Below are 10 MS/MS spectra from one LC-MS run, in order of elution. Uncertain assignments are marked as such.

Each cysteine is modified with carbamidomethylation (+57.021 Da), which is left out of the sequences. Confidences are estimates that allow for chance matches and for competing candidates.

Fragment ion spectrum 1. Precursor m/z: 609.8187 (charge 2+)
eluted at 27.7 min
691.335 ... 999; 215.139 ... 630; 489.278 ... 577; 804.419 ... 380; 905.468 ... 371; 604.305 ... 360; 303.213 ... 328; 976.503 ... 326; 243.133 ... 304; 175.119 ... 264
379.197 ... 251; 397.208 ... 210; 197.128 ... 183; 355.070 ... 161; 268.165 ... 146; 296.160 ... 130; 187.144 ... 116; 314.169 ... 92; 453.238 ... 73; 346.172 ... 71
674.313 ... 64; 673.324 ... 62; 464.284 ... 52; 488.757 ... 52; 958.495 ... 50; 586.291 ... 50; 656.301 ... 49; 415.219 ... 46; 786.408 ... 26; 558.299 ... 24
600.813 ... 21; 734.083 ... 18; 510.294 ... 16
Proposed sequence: IEAEEGRMKR
Probability correct: 0.35
Runners-up: other, 0.65
Peak identities: 215.14 = a2, 905.47 = y7, 303.21 = y2, 976.50 = y8, 243.13 = b2, 175.12 = y1, 296.16 = b3-18, 314.17 = b3, 453.24 = y7^2+, 488.76 = y8^2+, 958.50 = y8-18, 600.81 = parent-18^2+

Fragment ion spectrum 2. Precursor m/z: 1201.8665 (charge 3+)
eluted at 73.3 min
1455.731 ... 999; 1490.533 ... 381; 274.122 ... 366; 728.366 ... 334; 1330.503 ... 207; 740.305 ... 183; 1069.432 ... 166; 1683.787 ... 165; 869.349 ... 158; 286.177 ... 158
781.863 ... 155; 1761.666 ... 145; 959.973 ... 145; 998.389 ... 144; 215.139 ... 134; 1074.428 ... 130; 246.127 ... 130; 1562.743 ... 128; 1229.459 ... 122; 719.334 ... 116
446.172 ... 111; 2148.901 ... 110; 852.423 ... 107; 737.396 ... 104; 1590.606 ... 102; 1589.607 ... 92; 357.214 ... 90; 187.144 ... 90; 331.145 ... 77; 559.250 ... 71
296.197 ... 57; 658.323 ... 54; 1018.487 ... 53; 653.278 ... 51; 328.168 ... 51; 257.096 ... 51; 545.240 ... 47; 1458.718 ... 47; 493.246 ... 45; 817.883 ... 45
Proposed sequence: FYHPQREGGTLSRLSLGDVCTCAEESCSMQK
Probability correct: 0.90
Runners-up: none in contention
Peak identities: 1490.53 = y12, 1330.50 = y11, 740.31 = y6, 1069.43 = y9, 869.35 = y7, 1761.67 = y15, 998.39 = y8, 1229.46 = y10, 1590.61 = y13 iso1, 1589.61 = y13, 653.28 = y5, 545.24 = b4, 493.25 = y4

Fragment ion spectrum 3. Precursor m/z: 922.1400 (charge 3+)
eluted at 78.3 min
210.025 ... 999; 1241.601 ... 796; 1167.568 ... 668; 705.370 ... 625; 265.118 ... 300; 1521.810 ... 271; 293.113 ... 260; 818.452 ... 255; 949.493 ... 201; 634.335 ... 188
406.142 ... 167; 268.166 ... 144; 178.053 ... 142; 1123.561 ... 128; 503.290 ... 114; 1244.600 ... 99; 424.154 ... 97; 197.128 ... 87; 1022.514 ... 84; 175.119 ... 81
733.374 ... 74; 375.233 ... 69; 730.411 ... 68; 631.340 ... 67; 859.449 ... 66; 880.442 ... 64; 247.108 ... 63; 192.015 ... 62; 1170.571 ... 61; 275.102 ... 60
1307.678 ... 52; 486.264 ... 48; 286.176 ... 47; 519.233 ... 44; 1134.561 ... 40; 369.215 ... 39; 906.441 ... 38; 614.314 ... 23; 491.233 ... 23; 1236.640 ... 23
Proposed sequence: unknown

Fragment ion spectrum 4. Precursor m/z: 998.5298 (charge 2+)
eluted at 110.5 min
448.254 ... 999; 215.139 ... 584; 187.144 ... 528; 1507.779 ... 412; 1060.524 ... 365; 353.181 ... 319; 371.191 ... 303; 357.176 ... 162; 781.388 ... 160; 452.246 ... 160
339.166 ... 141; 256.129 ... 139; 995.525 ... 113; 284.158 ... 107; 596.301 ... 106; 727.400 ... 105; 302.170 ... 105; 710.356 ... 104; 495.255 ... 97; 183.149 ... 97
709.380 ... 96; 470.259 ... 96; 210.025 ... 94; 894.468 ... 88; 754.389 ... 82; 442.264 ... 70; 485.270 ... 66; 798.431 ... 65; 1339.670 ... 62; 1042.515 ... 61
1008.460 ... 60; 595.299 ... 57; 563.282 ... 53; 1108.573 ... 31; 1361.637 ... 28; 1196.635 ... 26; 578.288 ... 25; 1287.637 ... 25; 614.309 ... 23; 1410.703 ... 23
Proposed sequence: not identified

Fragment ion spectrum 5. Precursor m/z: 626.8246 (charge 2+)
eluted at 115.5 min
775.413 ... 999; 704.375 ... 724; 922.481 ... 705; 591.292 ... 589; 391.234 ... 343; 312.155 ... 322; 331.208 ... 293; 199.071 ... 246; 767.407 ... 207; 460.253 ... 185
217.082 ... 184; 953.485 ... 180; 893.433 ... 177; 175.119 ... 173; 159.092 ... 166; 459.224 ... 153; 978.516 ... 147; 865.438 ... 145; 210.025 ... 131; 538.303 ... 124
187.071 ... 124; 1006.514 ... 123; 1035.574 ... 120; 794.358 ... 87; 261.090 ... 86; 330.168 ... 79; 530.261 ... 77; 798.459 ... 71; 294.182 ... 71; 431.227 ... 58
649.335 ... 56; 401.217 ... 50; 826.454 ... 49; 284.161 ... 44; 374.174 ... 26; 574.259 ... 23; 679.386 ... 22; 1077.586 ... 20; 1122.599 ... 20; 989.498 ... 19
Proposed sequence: DAIWTQFPFK
Probability correct: 0.90
Runners-up: none in contention
Peak identities: 391.23 = y3, 767.41 = y6, 953.49 = y7, 159.09 = imm. W, 538.30 = y4, 187.07 = b2, 294.18 = y2, 649.34 = y5-17
Looks chimeric with: ESLFAIMEVGR (2+, m/z 626.32): 175.12 = y1, 217.08 = b2, 330.17 = b3, 331.21 = y3, 460.25 = y4, 591.29 = y5, 704.38 = y6, 775.41 = y7, 922.48 = y8, 1122.60 = y10

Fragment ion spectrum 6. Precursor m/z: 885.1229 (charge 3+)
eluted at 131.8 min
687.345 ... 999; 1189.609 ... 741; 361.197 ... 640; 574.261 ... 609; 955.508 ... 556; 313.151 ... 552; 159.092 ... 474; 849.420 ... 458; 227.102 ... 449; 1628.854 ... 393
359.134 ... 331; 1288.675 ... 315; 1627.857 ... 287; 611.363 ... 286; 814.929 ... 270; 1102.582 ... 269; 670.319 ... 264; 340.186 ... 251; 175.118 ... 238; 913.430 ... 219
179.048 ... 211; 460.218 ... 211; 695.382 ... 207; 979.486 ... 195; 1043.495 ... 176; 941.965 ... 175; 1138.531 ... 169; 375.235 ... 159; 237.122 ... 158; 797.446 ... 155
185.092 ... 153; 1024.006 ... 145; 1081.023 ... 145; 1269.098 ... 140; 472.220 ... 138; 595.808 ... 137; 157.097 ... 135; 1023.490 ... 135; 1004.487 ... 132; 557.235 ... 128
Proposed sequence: no reliable match

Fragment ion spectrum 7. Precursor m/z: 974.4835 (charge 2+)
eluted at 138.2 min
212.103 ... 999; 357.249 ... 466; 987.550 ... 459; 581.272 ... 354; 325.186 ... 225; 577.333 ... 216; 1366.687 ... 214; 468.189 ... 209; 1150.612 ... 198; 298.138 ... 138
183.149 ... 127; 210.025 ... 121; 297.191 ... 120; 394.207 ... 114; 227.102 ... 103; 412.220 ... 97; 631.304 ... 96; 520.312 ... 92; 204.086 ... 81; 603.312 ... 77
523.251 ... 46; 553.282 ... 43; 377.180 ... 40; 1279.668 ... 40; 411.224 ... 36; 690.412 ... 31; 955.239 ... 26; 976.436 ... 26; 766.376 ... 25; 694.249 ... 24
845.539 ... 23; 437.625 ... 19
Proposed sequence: unidentified

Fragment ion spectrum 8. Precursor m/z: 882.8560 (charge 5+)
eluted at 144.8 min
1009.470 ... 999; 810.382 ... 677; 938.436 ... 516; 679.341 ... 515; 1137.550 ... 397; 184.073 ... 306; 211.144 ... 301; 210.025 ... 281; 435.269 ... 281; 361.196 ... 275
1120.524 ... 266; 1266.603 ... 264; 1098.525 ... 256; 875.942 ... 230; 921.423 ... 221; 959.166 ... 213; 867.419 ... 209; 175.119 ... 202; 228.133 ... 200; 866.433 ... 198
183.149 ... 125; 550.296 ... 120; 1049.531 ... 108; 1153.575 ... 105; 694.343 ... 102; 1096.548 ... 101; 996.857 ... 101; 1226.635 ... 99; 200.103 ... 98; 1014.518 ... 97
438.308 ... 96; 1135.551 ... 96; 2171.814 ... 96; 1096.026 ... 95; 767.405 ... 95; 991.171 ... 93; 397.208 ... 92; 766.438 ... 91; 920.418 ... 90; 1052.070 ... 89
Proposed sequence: none found

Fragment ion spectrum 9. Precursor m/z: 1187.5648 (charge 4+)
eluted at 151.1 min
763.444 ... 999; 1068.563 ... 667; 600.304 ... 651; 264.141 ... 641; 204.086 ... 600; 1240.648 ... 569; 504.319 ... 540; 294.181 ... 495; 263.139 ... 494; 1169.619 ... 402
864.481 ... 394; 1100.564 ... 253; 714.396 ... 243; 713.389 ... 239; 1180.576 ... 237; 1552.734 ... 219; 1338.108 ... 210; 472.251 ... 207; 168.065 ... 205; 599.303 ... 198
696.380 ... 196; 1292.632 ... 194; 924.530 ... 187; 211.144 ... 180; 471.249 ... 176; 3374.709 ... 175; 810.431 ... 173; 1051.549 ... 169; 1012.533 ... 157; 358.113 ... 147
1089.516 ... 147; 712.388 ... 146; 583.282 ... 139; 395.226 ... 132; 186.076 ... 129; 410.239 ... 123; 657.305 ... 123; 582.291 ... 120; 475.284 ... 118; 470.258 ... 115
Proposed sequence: none found

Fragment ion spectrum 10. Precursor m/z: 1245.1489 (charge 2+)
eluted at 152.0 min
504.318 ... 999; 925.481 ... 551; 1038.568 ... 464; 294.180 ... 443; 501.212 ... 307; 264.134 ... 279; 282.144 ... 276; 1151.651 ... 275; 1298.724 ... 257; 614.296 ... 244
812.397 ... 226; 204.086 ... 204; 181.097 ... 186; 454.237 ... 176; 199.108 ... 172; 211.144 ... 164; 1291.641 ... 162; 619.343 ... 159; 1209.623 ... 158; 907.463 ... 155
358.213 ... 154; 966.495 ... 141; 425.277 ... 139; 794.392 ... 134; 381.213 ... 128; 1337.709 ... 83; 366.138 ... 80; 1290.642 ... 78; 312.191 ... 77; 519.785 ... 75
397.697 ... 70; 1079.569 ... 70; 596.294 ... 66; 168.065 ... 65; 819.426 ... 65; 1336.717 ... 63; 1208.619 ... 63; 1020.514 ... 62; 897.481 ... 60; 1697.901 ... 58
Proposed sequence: no reliable match

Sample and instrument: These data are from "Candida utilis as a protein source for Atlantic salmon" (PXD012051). organism=Salmo salar. Sample conditions: material: blood plasma. Enzymatic digestion was performed using trypsin. The peptides were measured on Q Exactive.